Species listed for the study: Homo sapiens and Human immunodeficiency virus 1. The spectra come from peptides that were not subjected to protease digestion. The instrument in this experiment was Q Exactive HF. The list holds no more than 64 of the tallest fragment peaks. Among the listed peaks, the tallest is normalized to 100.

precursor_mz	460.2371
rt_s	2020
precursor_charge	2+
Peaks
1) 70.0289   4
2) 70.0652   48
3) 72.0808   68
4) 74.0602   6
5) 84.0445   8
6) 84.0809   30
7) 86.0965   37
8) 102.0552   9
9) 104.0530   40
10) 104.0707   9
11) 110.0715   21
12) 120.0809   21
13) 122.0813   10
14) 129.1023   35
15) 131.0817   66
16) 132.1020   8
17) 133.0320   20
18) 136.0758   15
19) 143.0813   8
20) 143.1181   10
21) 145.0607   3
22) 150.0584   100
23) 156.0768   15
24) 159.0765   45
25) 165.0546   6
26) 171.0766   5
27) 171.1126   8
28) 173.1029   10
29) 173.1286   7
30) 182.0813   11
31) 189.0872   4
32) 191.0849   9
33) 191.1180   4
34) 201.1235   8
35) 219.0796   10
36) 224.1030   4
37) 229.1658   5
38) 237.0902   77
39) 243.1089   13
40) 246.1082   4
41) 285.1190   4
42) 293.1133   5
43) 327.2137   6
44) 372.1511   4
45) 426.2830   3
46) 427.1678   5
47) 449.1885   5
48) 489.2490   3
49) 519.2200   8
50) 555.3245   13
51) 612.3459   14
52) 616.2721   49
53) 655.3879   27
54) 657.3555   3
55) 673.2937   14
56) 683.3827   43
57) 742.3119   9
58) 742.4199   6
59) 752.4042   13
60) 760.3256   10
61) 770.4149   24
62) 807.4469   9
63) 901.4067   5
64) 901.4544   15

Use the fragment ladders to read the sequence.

The precursor m/z of 460.2371 at charge 2+ translates to a neutral mass of 918.460 Da.

b series | from N-terminus | start H+ (1.007):
b2 171.1126: +170.1053 = maybe A + V, or G + L/I; order not shown
b3 327.2137: +156.1011 = R
b4 426.2830: +99.0693 = V
b5 555.3245: +129.0415 = E
b6 612.3459: +57.0214 = G
b7 683.3827: +71.0368 = A
b8 770.4149: +87.0322 = S
Remainder from the last b ion to MH+ minus water: 131.04 = M

Result: [170.1053]RVEGASM, incomplete where a mass is shown.

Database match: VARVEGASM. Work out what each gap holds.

VA weighs 170.106, for the gap of 170.1053.
The peptide's calculated mass is 918.459 Da.

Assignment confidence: secure, 99%
Peak identities:
mz,ion
72.08,imm. V
84.04,imm. E-H2O
102.06,imm. E
104.05,imm. M
143.12,a2
150.06,y1
171.11,b2
219.08,y2-H2O
237.09,y2
327.21,b3
426.28,b4
555.32,b5
612.35,b6
655.39,a7
683.38,b7
742.42,a8
752.40,b8-H2O
770.41,b8